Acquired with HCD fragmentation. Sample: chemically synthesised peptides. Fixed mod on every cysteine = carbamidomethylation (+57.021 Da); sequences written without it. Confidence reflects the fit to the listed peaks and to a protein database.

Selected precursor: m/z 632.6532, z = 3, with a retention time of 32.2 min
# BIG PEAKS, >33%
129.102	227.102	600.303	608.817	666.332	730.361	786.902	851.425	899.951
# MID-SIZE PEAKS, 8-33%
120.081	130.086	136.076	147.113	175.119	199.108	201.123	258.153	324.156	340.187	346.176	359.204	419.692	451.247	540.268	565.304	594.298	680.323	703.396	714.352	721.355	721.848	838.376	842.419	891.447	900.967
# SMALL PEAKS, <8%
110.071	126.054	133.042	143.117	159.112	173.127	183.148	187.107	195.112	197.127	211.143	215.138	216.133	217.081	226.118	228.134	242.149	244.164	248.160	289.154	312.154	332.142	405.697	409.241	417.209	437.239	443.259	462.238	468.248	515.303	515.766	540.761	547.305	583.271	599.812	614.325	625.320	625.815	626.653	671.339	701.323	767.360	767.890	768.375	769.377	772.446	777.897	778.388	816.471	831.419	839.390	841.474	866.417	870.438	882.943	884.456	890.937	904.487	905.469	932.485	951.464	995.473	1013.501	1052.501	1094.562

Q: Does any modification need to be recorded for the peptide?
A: No, none.

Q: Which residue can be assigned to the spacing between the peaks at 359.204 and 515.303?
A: The gap equals 156.099 and corresponds to arginine (R), which has a residue mass of 156.101.

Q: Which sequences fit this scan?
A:
  PPELQDSVEGLSERPSR, probability 99%

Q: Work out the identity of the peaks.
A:
159.112,int SV-CO
175.119,y1
187.107,int SV
195.112,b2
199.108,int PE-CO
217.081,int SE
227.102,int PE
242.149,int LQ
258.153,y4²⁺
324.156,b3
340.187,int PEL
359.204,y3
437.239,b4
451.247,y8²⁺
468.248,int PELQ
515.303,y4
515.766,y9²⁺
565.304,b5
583.271,int PELQD
599.812,y11-H2O²⁺
600.303,y11-NH3²⁺
608.817,y11²⁺
626.653,prec-H2O³⁺
666.332,y12²⁺
680.323,b6
714.352,y6-NH3
721.355,y13-H2O²⁺
721.848,y13-NH3²⁺
730.361,y13²⁺
767.360,b7
769.377,b14²⁺
777.897,y14-H2O²⁺
778.388,y14-NH3²⁺
786.902,y14²⁺
842.419,y15-H2O²⁺
851.425,y15²⁺
866.417,b8
884.456,y8-NH3
890.937,y16-H2O²⁺
891.447,y16-NH3²⁺
899.951,y16²⁺
995.473,b9
1013.501,y9-NH3
1052.501,b10
Further peaks fit a co-eluting peptide: ISDNRDHIQLGVGELTK (3+), giving y1 147.113, b2 201.123, y2 248.160, y5 547.305, b6 701.323, y7 703.396, b7 838.376, b8 951.464